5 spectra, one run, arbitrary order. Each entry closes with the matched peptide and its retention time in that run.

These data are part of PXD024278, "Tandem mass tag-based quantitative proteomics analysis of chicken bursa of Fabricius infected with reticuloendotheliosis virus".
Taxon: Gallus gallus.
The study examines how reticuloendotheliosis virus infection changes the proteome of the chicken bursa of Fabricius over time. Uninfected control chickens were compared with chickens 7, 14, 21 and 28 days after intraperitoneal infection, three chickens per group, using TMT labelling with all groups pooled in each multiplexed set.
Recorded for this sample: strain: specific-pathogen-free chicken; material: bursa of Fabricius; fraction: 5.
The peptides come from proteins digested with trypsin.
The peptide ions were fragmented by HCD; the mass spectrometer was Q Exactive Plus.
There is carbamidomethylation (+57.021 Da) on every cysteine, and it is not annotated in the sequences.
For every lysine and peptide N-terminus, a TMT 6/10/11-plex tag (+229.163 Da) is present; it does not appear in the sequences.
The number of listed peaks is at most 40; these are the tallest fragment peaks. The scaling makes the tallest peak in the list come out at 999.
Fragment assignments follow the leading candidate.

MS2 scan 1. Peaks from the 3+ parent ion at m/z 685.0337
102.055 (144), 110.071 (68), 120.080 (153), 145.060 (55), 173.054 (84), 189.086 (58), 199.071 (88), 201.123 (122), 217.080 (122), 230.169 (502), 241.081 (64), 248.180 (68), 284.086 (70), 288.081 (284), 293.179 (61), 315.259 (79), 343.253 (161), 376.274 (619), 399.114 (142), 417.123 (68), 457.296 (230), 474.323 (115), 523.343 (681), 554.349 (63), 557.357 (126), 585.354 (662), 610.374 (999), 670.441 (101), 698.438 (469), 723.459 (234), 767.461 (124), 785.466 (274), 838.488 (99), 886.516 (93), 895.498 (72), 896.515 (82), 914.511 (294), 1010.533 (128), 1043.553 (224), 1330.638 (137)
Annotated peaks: 376.274 y1; 523.343 y2; 610.374 y3; 723.459 y4; 838.488 y5; 895.498 y6; 1010.533 y7; 343.253 b1; 457.296 b2; 585.354 b3; 698.438 b4; 785.466 b5; 914.511 b6; 1043.553 b7; 1330.638 b10; 767.461 b5-18; 315.259 a1; 557.357 a3; 670.441 a4; 886.516 a6; 145.060 N(deam)G-28 internal; 173.054 N(deam)G internal; 189.086 SE-28 internal; 199.071 SE-18 internal; 201.123 LS internal; 217.080 SE internal; 288.081 N(deam)GD internal; 417.123 EN(deam)GD internal; 102.055 imm. E; 120.080 imm. F; 230.169 tag ion
Proposed peptide: INQLSEEN(deam)GDLSFK
Confidence: confident
Recorded at 26.4 min

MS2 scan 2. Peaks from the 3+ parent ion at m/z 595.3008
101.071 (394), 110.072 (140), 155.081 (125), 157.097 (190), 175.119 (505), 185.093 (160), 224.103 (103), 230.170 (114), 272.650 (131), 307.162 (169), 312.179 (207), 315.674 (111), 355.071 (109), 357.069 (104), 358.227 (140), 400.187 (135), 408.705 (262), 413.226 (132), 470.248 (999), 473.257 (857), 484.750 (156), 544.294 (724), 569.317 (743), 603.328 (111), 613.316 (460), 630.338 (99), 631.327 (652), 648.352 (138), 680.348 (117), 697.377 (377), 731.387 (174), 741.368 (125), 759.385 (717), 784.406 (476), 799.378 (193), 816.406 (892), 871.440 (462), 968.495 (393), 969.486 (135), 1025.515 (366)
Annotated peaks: 175.119 y1; 312.179 y2; 413.226 y3; 470.248 y4; 569.317 y5; 697.377 y6; 784.406 y7; 871.440 y8; 968.495 y9; 484.750 y9(2+); 1025.515 y10; 358.227 b1; 473.257 b2; 544.294 b3; 631.327 b4; 759.385 b5; 816.406 b6; 680.348 y6-17; 613.316 b4-18; 741.368 b5-18; 799.378 b6-17; 603.328 a4; 731.387 a5; 155.081 GP internal; 157.097 VG internal; 185.093 PS internal; 101.071 imm. Q; 110.072 imm. H; 230.170 tag ion
Proposed peptide: QN(deam)ASQGPSSQVGTHR
Confidence: confident
Recorded at 7.5 min

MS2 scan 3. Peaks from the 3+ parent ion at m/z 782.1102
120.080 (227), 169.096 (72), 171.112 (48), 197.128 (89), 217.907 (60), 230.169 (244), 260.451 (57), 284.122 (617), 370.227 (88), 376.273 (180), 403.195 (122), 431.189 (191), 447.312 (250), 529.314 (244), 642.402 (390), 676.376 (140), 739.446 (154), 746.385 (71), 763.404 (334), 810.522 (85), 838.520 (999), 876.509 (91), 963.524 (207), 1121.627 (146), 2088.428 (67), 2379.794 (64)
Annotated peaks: 376.273 y1; 447.312 y2; 676.376 y4; 763.404 y5; 876.509 y6; 963.524 y7; 529.314 b3; 642.402 b4; 739.446 b5; 838.520 b6; 1121.627 b9; 746.385 y5-17; 810.522 a6; 169.096 PA internal; 197.128 PV internal; 284.122 PAD internal; 431.189 PADF internal; 120.080 imm. F; 230.169 tag ion
Proposed peptide: IADLPVPADFLSLSNDAK
Confidence: confident
Recorded at 37.1 min

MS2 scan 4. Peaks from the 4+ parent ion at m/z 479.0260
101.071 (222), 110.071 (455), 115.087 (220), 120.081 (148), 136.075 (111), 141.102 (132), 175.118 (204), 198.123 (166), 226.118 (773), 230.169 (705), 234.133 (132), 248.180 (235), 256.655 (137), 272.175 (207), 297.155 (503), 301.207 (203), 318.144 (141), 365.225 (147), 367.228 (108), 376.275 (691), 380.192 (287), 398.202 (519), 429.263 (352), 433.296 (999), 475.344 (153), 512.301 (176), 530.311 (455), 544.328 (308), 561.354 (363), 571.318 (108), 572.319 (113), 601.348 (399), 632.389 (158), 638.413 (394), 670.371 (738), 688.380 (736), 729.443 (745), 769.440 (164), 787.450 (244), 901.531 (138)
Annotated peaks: 376.275 y1; 433.296 y2; 561.354 y3; 632.389 y4; 729.443 y5; 365.225 y5(2+); 901.531 y7; 301.207 b1; 429.263 b2; 530.311 b3; 601.348 b4; 688.380 b5; 787.450 b6; 544.328 y3-17; 512.301 b3-18; 670.371 b5-18; 769.440 b6-18; 198.123 PQ-28 internal; 226.118 PQ internal; 297.155 PQA internal; 398.202 PQAT internal; 101.071 imm. Q; 230.169 tag ion
Proposed peptide: AQTASVPQATPAQGK
Confidence: confident
Recorded at 14.6 min

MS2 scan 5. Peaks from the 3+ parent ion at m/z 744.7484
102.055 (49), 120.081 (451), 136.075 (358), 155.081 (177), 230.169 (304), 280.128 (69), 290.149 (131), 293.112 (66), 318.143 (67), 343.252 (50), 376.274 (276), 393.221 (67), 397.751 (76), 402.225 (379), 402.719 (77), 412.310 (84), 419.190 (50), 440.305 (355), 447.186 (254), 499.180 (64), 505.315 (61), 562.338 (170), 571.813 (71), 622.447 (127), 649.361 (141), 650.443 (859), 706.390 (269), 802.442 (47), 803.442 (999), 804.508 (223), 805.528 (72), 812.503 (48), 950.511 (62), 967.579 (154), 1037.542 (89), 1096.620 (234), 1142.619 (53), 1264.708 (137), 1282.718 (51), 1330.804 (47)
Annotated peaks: 376.274 y1; 505.315 y2; 562.338 y3; 706.390 y5; 803.442 y6; 402.225 y6(2+); 950.511 y7; 1037.542 y8; 440.305 b2; 650.443 b4; 804.508 b6; 967.579 b7; 1096.620 b8; 1282.718 b10; 393.221 y6-18(2+); 1264.708 b10-18; 412.310 a2; 622.447 a4; 155.081 PG internal; 293.112 YE internal; 318.143 PGY internal; 447.186 PGYE internal; 102.055 imm. E; 120.081 imm. F; 136.075 imm. Y; 230.169 tag ion
Proposed peptide: PIPLPGYEVSFPGSGEK
Confidence: confident
Recorded at 31.8 min